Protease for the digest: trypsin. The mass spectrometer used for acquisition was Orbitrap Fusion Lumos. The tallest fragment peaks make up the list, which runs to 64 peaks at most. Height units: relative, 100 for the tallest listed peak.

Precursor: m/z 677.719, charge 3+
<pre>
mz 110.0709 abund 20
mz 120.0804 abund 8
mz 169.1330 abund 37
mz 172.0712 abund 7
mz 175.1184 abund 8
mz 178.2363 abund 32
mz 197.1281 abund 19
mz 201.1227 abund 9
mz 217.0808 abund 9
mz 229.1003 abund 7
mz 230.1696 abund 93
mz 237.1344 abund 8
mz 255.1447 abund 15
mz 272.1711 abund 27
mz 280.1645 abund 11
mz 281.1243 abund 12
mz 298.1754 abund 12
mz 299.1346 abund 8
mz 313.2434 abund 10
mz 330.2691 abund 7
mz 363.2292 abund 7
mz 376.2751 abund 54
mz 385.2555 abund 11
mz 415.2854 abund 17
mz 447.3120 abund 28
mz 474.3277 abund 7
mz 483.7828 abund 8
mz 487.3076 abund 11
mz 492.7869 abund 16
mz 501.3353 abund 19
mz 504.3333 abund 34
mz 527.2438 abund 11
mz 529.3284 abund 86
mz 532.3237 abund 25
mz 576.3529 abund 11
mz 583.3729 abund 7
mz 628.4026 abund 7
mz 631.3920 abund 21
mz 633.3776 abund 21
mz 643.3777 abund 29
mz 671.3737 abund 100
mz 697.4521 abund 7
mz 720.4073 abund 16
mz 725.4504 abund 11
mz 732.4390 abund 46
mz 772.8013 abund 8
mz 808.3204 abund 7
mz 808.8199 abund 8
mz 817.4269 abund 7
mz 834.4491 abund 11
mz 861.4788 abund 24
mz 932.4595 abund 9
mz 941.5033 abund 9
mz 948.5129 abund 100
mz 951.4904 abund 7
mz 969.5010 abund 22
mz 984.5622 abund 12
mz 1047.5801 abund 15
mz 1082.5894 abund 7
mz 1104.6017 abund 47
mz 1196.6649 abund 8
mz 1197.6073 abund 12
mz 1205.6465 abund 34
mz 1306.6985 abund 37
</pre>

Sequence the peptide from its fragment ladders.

Precursor m/z 677.719, charge 3+, neutral mass 2030.135 Da.

Series: y; read from: C-terminus; start: water plus a proton (19.018):
y1 175.1184: +156.1006 = R
y2 272.1711: +97.0527 = P
y3 385.2555: +113.0844 = L/I
y4 532.3237: +147.0682 = F
y5 631.3920: +99.0683 = V
y6 732.4390: +101.0470 = T
y7 861.4788: +129.0398 = E
y8 948.5129: +87.0341 = S
y9 1047.5801: +99.0672 = V
y10 1104.6017: +57.0216 = G
y11 1205.6465: +101.0448 = T
y12 1306.6985: +101.0520 = T
Step from the final y ion to the whole peptide (MH+): 724.44 = a gap, left open

From a start of one proton (1.007), the b ions read from the N-terminal end:
b2 172.0712: +171.0639 = possibly G + N
b3 529.3284: +357.2572 = K(+229.16)
b5 725.4504: +196.1220 = possibly P + V
b(n) 984.5622: +259.1118 = possibly C(+57.02) + V, or M + Q

So far the sequence reads [gap 171.0639]K(tmt)[gap 196.1220]TTGVSETVFLPR, with masses in place of the unread parts. Leu and Ile weigh the same, so both are written L.

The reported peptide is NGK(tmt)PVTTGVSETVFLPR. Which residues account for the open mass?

171.0639: NG, 171.064 by calculation
196.1220: PV, 196.121 by calculation
Its calculated mass is 2030.136 Da, and the precursor gives 2030.135.

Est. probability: 99%
Peak annotations:
175.1184: y1
272.1711: y2
385.2555: y3
532.3237: y4
631.3920: y5
732.4390: y6
861.4788: y7
948.5129: y8
1047.5801: y9
1104.6017: y10
1205.6465: y11
1306.6985: y12
172.0712: b2
529.3284: b3
725.4504: b5
363.2292: b5^2+
984.5622: b8
492.7869: b8^2+
255.1447: y2-NH3
483.7828: b8-H2O^2+
501.3353: a3
697.4521: a5
169.1330: int. PV-CO
197.1281: int. PV
201.1227: int. VT
217.0808: int. SE
280.1645: int. PVT-H2O
298.1754: int. PVT
415.2854: int. GK(tmt)
120.0804: imm(F)
230.1696: cleaved tag